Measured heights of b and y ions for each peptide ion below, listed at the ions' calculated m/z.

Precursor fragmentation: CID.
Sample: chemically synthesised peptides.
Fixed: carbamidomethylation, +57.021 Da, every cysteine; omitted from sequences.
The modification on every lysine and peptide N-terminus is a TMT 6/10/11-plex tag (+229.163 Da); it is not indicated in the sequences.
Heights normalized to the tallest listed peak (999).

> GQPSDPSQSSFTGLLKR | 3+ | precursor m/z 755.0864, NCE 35
287.192	34 (b1)
415.250	148 (b2)
458.811	11 (y6 2+)
532.377	23 (y2)
575.861	23 (y8 2+)
599.335	23 (b4)
619.377	34 (y9 2+)
645.461	23 (y3)
683.406	34 (y10 2+)
714.362	863 (b5)
726.922	23 (y11 2+)
775.449	999 (y12 2+)
815.566	34 (y5)
832.962	11 (y13 2+)
898.447	23 (b7)
916.614	57 (y6)
925.004	261 (y15 2+)
1026.505	23 (b8)
1045.070	68 (b16 2+)
1063.682	23 (y7)
1150.715	23 (y8)
1237.747	23 (y9)
1549.890	23 (y12)

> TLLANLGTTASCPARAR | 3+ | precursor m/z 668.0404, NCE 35
246.156	52 (y2)
285.677	91 (y5 2+)
331.218	195 (b1)
365.693	65 (y6 2+)
402.257	13 (y3)
409.208	91 (y7 2+)
444.302	350 (b2)
473.294	26 (y4)
495.251	117 (y9 2+)
545.775	117 (y10 2+)
557.386	467 (b3)
570.347	208 (y5)
574.285	208 (y11 2+)
628.423	402 (b4)
630.828	156 (y12 2+)
687.849	130 (y13 2+)
723.368	467 (y14 2+)
730.378	91 (y6)
742.466	999 (b5)
779.910	584 (y15 2+)
817.410	156 (y7)
836.452	389 (y16 2+)
855.550	350 (b6)
878.982	584 (b15 2+)
888.447	182 (y8)
912.572	260 (b7)
914.501	869 (b16 2+)
989.495	52 (y9)
1013.619	104 (b8)
1090.542	13 (y10)
1114.667	26 (b9)
1147.564	52 (y11)
1185.704	13 (b10)
1272.736	26 (b11)
1432.767	13 (b12)

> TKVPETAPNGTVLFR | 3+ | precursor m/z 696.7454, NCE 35
322.187	40 (y2)
331.218	170 (b1)
344.742	290 (b2 2+)
394.276	689 (b3 2+)
435.271	50 (y3)
442.802	10 (b4 2+)
452.256	110 (y8 2+)
487.775	20 (y9 2+)
507.323	719 (b5 2+)
534.340	70 (y4)
557.847	509 (b6 2+)
593.366	999 (b7 2+)
602.820	40 (y11 2+)
635.388	40 (y5)
641.892	100 (b8 2+)
651.346	90 (y12 2+)
688.476	70 (b2)
692.409	40 (y6)
698.914	20 (b9 2+)
700.880	20 (y13 2+)
727.424	70 (b10 2+)
777.948	120 (b11 2+)
787.544	200 (b3)
806.452	130 (y7)
827.482	150 (b12 2+)
879.509	130 (y14 2+)
884.597	230 (b4)
903.505	879 (y8)
957.559	180 (b14 2+)
974.542	150 (y9)
1013.640	30 (b5)
1075.589	270 (y10)
1114.687	50 (b6)
1185.724	120 (b7)
1204.632	30 (y11)
1301.685	410 (y12)
1400.753	30 (y13)

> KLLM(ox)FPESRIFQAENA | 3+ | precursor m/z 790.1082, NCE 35
294.218	91 (b1 2+)
350.760	182 (b2 2+)
407.302	454 (b3 2+)
480.819	272 (b4 2+)
554.354	363 (b5 2+)
587.428	91 (b1)
667.401	363 (b7 2+)
679.305	272 (y6)
778.364	91 (y13 2+)
813.596	182 (b3)
845.510	91 (b10 2+)
919.044	182 (b11 2+)
983.073	454 (b12 2+)
1018.592	454 (b13 2+)
1035.522	272 (y9)
1083.113	999 (b14 2+)
1107.700	272 (b5)
1261.617	454 (y11)
1408.686	91 (y12)

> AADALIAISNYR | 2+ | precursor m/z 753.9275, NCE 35
301.207	120 (b1)
338.182	20 (y2)
372.244	100 (b2)
452.225	20 (y3)
487.271	849 (b3)
539.257	100 (y4)
558.308	190 (b4)
652.341	80 (y5)
671.393	410 (b5)
723.378	260 (y6)
784.477	300 (b6)
836.462	210 (y7)
855.514	320 (b7)
949.547	150 (y8)
968.598	170 (b8)
1020.584	999 (y9)
1055.630	40 (b9)
1135.611	150 (y10)
1169.673	30 (b10)
1206.648	200 (y11)
1332.736	60 (b11)

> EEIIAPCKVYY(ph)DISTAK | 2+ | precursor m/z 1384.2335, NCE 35
447.313	60 (y2)
488.255	460 (b2)
548.361	130 (y3)
601.339	509 (b3)
635.393	230 (y4)
684.836	20 (y9 2+)
700.405	20 (b8 2+)
714.424	819 (b4)
748.477	619 (y5)
749.939	160 (b9 2+)
785.461	999 (b5)
831.470	20 (b10 2+)
863.504	130 (y6)
882.513	20 (b6)
943.480	90 (y11 2+)
952.985	70 (b11 2+)
992.007	320 (y12 2+)
1010.499	150 (b12 2+)
1027.525	300 (y13 2+)
1042.544	110 (b7)
1067.041	60 (b13 2+)
1084.067	160 (y14 2+)
1106.533	120 (y7)
1110.557	100 (b14 2+)
1140.609	210 (y15 2+)
1161.081	60 (b15 2+)
1196.599	250 (b16 2+)
1205.131	90 (y16 2+)
1269.597	440 (y8)
1368.665	70 (y9)
1399.802	80 (b8)
1498.870	290 (b9)
1661.934	100 (b10)
1725.923	60 (y10)
1885.953	320 (y11)
1904.963	90 (b11)
1983.006	769 (y12)

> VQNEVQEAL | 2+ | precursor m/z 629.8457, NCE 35
329.239	749 (b1)
332.182	250 (y3)
457.297	250 (b2)
460.240	375 (y4)
559.309	125 (y5)
571.340	375 (b3)
700.383	250 (b4)
799.451	999 (b5)
927.510	624 (b6)
930.453	624 (y8)
1056.552	500 (b7)

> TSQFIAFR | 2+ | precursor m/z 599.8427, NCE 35
175.119	140 (y1)
322.187	70 (y2)
331.218	170 (b1)
393.224	120 (y3)
418.250	90 (b2)
506.309	110 (y4)
546.308	400 (b3)
653.377	170 (y5)
693.377	929 (b4)
781.436	130 (y6)
806.461	759 (b5)
868.468	480 (y7)
877.498	999 (b6)
1024.567	420 (b7)

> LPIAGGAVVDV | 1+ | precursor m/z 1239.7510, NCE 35
440.307	20 (b2)
553.391	110 (b3)
624.428	150 (b4)
681.450	80 (b5)
687.367	10 (y8)
738.471	100 (b6)
809.508	400 (b7)
897.504	320 (y10)
908.577	659 (b8)
1007.645	619 (b9)
1122.672	999 (b10)

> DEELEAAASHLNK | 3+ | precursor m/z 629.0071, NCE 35
345.197	40 (b1)
370.734	190 (y4 2+)
376.276	180 (y1)
414.250	150 (y5 2+)
449.769	90 (y6 2+)
474.240	60 (b2)
485.288	60 (y7 2+)
490.319	999 (y2)
520.806	100 (y8 2+)
585.327	50 (y9 2+)
603.403	969 (y3)
641.809	380 (b10 2+)
698.351	470 (b11 2+)
706.391	40 (y11 2+)
716.366	140 (b4)
740.462	230 (y4)
755.373	200 (b12 2+)
770.912	50 (y12 2+)
827.494	200 (y5)
845.409	300 (b5)
898.531	70 (y6)
916.446	190 (b6)
969.568	30 (y7)
987.483	190 (b7)
1040.605	20 (y8)
1058.520	240 (b8)
1145.552	270 (b9)

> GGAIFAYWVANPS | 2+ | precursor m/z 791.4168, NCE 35
317.146	65 (y3)
388.183	65 (y4)
415.250	13 (b3)
487.251	104 (y5)
528.334	52 (b4)
673.330	298 (y6)
675.403	130 (b5)
746.440	337 (b6)
836.394	65 (y7)
907.431	39 (y8)
909.503	519 (b7)
1054.499	39 (y9)
1095.583	337 (b8)
1167.583	13 (y10)
1194.651	234 (b9)
1238.620	13 (y11)
1265.688	298 (b10)
1379.731	999 (b11)

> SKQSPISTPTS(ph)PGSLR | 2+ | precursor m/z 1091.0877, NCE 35
375.235	40 (y3)
432.257	10 (y4)
529.309	999 (y5)
598.290	40 (y11 2+)
646.816	20 (y12 2+)
674.460	60 (b2)
696.308	20 (y6)
797.355	90 (y7)
802.519	190 (b3)
875.463	20 (b12 2+)
889.551	210 (b4)
894.408	240 (y8)
903.974	10 (b13 2+)
932.990	20 (y15 2+)
947.490	20 (b14 2+)
986.604	50 (b5)
995.456	70 (y9)
1099.688	220 (b6)
1186.720	110 (b7)
1195.572	50 (y11)
1287.767	360 (b8)
1292.625	80 (y12)
1379.657	50 (y13)
1384.820	10 (b9)
1485.868	40 (b10)
1652.866	40 (b11)
1806.940	30 (b13)

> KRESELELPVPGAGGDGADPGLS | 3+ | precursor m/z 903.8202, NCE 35
373.208	100 (y4)
488.235	10 (y5)
544.827	20 (b5 2+)
587.428	20 (b1)
601.369	20 (b6 2+)
616.294	20 (y7)
665.890	110 (b7 2+)
722.432	180 (b8 2+)
731.321	10 (y8)
770.959	90 (b9 2+)
788.342	20 (y9)
820.493	909 (b10 2+)
845.364	40 (y10)
869.019	210 (b11 2+)
872.572	90 (b3)
933.048	70 (b13 2+)
961.559	40 (b14 2+)
990.070	20 (b15 2+)
1047.583	130 (b16 2+)
1070.475	290 (y13)
1076.094	10 (b17 2+)
1111.613	130 (b18 2+)
1169.543	999 (y14)
1246.163	40 (b21 2+)
1266.596	40 (y15)
1379.680	10 (y16)
1443.857	10 (b8)